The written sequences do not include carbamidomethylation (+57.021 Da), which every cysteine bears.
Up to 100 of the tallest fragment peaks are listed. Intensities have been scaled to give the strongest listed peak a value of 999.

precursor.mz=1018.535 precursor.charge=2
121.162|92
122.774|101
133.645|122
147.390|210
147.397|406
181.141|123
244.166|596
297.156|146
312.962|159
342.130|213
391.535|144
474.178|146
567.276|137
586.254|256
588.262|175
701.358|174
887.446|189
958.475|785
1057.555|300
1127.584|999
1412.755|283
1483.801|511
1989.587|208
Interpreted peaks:
internal QPA: 297.156
y7: 701.358
y8: 887.446
y9: 958.475
y10: 1057.555
y13: 1412.755
y14: 1483.801
Matches:
  AGQPAQAELLVAWGAEPTAR [highly likely]
Molecular formula: C90H142N26O28; Explained intensity: 37%; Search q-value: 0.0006; Stretches of unproven order: A1-Q6, E8-L10, G14-R20

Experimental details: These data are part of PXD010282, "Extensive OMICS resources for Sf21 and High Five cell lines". The study's record names Spodoptera frugiperda and Trichoplusia ni. Conditions of this sample: strain: High Five; material: cells; extract: tryptic peptides, high pH reversed-phase prefractionated; method: MaxQuant Andromeda peak list, HCD FTMS. Enzymatic digestion was performed using trypsin. Charge deconvolution was applied to those fragments whose charge was readable.